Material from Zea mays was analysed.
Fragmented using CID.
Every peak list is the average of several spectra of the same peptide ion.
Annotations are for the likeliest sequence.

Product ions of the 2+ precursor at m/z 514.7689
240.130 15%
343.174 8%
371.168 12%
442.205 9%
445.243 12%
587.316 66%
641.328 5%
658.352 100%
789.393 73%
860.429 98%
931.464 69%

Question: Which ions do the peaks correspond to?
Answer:
y4	445.243
y6 +AA	587.316
y7 +A	658.352
y8 +M	789.393
y9 +A	860.429
y10 +A	931.464
b3 +PAA	240.130
b4 +M	371.168
b5 +A	442.205
y7-NH3	641.328
a4	343.174

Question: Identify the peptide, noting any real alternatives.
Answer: PAAMAAAAAQR
ID confidence: very high

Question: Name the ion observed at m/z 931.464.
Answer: Peak m/z 931.464 -> y10: the last 10 residues (AAMAAAAAQR), charge 1+.

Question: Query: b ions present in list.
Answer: b3, b4 and b5.

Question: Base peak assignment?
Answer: For m/z 658.352, the assignment is y7: the last 7 residues (AAAAAQR), charge 1+.